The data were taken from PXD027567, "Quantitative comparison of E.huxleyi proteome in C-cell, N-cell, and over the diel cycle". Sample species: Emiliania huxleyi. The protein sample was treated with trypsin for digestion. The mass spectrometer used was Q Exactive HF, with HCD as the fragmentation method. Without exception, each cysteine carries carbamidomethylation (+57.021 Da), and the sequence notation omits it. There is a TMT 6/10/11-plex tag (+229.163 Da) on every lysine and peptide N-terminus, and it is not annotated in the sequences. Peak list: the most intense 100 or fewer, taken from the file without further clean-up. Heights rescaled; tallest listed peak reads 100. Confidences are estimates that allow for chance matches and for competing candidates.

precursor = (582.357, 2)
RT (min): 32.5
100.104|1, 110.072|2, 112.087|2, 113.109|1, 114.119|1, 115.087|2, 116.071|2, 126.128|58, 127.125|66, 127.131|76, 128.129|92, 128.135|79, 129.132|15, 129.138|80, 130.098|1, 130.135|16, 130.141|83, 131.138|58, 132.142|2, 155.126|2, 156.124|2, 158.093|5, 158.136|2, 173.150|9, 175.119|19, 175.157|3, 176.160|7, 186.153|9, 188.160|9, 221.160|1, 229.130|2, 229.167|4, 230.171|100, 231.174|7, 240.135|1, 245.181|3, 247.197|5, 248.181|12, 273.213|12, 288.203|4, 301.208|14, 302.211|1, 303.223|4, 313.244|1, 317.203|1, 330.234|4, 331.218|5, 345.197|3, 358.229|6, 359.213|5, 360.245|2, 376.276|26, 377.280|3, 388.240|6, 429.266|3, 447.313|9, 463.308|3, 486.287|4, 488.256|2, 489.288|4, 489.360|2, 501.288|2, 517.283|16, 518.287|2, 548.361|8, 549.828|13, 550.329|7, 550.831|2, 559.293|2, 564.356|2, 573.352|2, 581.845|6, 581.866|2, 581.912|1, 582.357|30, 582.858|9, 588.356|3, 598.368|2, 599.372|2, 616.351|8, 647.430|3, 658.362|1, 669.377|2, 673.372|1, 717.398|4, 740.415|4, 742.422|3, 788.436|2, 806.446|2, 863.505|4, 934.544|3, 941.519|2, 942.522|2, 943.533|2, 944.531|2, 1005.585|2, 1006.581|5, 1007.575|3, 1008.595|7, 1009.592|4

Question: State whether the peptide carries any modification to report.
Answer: The answer is no.

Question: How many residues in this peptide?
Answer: The peptide has 7 residues.

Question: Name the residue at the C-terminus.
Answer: Lysine, i.e. K.

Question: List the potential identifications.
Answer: ASEVTAK (prob. 0.98)

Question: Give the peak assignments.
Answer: 230.17 [cleaved tag]; 128.13 [reporter ion]; 130.14 [reporter ion]; 129.14 [reporter ion]; 128.14 [reporter ion]; 127.13 [reporter ion]; 127.13 [reporter ion]; 126.13 [reporter ion]; 131.14 [reporter ion]; 582.36 [precursor^2]; 376.28 [y1]; 517.28 [b3]; 130.14 [reporter ion]; 129.13 [reporter ion]; 301.21 [b1]; 273.21 [a1]; 582.86 [precursor^2 13C]; 447.31 [y2]; 548.36 [y3]; 616.35 [b4]; 231.17 [cleaved tag 13C]; 388.24 [b2]; 489.29 [a3]; 863.51 [y6]; 717.40 [b5]; 377.28 [y1 13C]; 647.43 [y4]; 588.36 [a4]; 360.25 [a2]; 573.35 [precursor-18^2]; 132.14 [reporter ion 13C]; 518.29 [b3 13C]; 788.44 [b6]; 302.21 [b1 13C]

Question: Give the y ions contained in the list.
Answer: y1, y2, y3, y4 and y6.

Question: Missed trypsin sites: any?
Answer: No missed sites.

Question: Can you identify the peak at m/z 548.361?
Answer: m/z 548.361 is identified as y3, representing the last 3 residues (TAK), charge 1+.